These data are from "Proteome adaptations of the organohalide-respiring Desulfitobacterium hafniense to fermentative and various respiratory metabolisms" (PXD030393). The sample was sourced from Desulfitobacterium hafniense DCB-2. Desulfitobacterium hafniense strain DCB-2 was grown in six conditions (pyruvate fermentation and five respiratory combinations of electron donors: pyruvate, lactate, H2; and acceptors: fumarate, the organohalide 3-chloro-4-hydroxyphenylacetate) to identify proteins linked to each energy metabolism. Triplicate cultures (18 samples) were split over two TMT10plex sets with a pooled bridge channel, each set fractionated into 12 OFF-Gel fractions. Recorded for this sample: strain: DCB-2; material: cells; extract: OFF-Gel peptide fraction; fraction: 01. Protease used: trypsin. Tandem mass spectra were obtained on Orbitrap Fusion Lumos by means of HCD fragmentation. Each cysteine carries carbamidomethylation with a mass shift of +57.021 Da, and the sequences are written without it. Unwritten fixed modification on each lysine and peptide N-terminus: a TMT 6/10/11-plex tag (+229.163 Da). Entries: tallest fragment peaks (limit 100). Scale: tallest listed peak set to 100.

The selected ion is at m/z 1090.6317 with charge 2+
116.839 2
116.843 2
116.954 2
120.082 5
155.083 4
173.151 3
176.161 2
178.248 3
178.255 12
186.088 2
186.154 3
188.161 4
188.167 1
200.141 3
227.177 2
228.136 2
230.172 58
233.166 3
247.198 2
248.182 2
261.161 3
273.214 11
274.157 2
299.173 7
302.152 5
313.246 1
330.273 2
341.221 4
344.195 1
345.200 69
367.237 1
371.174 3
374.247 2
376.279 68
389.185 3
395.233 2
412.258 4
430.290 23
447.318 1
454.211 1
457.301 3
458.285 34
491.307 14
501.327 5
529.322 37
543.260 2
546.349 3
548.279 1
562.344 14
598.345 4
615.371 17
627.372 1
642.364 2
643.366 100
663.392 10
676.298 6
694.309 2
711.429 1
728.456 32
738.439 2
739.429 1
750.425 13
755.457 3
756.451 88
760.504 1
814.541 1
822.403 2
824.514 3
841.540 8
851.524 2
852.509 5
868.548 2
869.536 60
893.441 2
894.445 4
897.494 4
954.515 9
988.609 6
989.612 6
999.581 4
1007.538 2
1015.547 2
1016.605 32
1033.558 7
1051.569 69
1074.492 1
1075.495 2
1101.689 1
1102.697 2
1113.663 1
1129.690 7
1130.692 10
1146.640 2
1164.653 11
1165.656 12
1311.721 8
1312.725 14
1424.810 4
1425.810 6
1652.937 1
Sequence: DIANLIFLPGFSTADK
ID confidence: firm
Mods: only the fixed ones; Molecular formula: C96[13C]8H164N20[15N]2O28; Precursor error: +8.9 ppm; Backbone bonds with an ion: 15 of 15; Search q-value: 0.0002; Taxon: Desulfitobacterium hafniense; Observed mass: 2179.249 Da; Residues the ladder does not order: none
Ions assigned: 376.279 (y1 +K) | 491.307 (y2 +D) | 562.344 (y3 +A) | 663.392 (y4 +T) | 750.425 (y5 +S) | 897.494 (y6 +F) | 954.515 (y7 +G) | 1051.569 (y8 +P) | 1164.653 (y9 +L) | 1311.721 (y10 +F) | 1424.810 (y11 +I) | 345.200 (b1 +D) | 458.285 (b2 +I) | 529.322 (b3 +A) | 643.366 (b4 +N) | 756.451 (b5 +L) | 869.536 (b6 +I) | 1016.605 (b7 +F) | 1129.690 (b8 +L) | 1033.558 (y8-H2O) | 1146.640 (y9-H2O) | 738.439 (b5-H2O) | 739.429 (b5-NH3) | 851.524 (b6-H2O) | 852.509 (b6-NH3) | 999.581 (b7-NH3) | 430.290 (a2) | 501.327 (a3) | 615.371 (a4) | 728.456 (a5) | 841.540 (a6) | 988.609 (a7) | 1101.689 (a8) | 155.083 (internal-PG) | 186.088 (internal-AN) | 200.141 (internal-NL-CO) | 227.177 (internal-LI) | 228.136 (internal-NL) | 233.166 (internal-IF-CO) | 261.161 (internal-IF) | 299.173 (internal-IAN) | 302.152 (internal-PGF) | 341.221 (internal-NLI) | 374.247 (internal-LIF) | 389.185 (internal-PGFS) | 412.258 (internal-IANL) | 120.082 (immonium F) | 230.172 (intact tag) | 989.612 (a7 isotope) | 1130.692 (b8 isotope) | 1165.656 (y9 isotope) | 1425.810 (y11 isotope)